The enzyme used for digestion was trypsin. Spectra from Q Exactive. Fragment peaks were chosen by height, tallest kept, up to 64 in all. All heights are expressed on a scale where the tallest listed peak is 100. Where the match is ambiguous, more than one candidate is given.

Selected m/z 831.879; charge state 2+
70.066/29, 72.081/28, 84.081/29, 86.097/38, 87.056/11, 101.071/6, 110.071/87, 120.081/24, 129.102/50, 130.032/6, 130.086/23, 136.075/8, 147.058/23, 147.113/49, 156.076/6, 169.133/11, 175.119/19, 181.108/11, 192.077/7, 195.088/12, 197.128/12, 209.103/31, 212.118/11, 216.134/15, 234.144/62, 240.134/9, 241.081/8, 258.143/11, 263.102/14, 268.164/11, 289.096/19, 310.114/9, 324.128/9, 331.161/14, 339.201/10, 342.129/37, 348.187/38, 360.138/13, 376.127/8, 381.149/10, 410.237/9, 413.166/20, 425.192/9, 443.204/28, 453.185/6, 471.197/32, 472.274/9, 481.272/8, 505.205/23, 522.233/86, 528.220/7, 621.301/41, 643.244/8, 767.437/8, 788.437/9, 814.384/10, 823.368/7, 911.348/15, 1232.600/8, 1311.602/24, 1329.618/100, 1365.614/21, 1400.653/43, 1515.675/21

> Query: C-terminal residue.
Lysine (K)

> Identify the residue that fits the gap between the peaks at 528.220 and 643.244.
Subtraction gives 115.024, which matches the residue mass of aspartate (D) (115.027).

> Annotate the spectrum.
147.11 [y1 +K] | 234.14 [y2 +S] | 348.19 [y3 +N] | 522.23 [y4 +C(pam)] | 621.30 [y5 +V] | 1329.62 [y12] | 1400.65 [y13 +A] | 1515.68 [y14 +N(deam)] | 263.10 [b2 +FN(deam)] | 471.20 [b4 +AH] | 528.22 [b5 +G] | 643.24 [b6 +D] | 129.10 [y1-18] | 130.09 [y1-17] | 216.13 [y2-18] | 331.16 [y3-17] | 505.21 [y4-17] | 1311.60 [y12-18] | 453.19 [b4-18] | 443.20 [a4] | 823.37 [p-17^2] | 181.11 [internal-AH-28] | 195.09 [internal-HG] | 209.10 [internal-AH] | 289.10 [internal-C(pam)N] | 310.11 [internal-HGD] | 324.13 [internal-N(deam)AH] | 376.13 [internal-C(pam)NS] | 381.15 [internal-N(deam)AHG] | 72.08 [imm V] | 84.08 [imm K-17] | 86.10 [imm L/I] | 87.06 [imm N] | 110.07 [imm H] | 120.08 [imm F]

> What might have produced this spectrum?
FN(deam)AHGDANTIVC(pam)NSK
How sure: confident, 98%